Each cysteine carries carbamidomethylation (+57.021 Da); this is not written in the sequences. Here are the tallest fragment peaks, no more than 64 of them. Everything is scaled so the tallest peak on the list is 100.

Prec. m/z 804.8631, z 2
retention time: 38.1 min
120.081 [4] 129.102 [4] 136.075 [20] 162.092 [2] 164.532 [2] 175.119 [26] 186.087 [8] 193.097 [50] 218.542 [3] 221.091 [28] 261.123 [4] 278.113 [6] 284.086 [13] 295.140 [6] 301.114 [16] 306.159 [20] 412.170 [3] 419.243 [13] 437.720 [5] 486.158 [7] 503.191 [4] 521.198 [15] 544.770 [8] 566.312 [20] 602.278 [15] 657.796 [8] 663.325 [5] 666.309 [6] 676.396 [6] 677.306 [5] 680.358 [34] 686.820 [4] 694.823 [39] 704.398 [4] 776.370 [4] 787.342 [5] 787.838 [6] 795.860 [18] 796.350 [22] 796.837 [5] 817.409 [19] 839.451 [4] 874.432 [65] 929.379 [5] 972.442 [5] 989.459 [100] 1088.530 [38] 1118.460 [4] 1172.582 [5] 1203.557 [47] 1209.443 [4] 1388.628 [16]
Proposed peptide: GYGQDVDGHNFIMR (prob. 99%)
Formula: C69H101N21O22S | Error: -2.1 ppm | Bonds covered: 12 of 13 | From protein: CMP-N-acetylneuraminate-beta-galactosamide-alpha-2,3-sialyltransferase 2 (ST3GAL2, Q16842) | Taxon: Homo sapiens
Identified fragments:
ion	m/z
immonium F	120.081
immonium Y	136.075
y1	175.119
GQ internal	186.087
a2	193.097
b2	221.091
b3	278.113
GQD internal	301.114
y2	306.159
y3	419.243
y7^2	437.720
b5-H2O	503.191
b5	521.198
y9^2	544.770
y4	566.312
y10^2	602.278
y11-NH3^2	657.796
y5-NH3	663.325
y11^2	666.309
y5	680.358
y12^2	694.823
precursor-H2O^2	795.860
precursor-NH3^2	796.350
y6	817.409
y7	874.432
b9	929.379
y8-NH3	972.442
y8	989.459
y9	1088.530
y10	1203.557
y12	1388.628

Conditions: The origin of the sample is Homo sapiens. These are HCD spectra.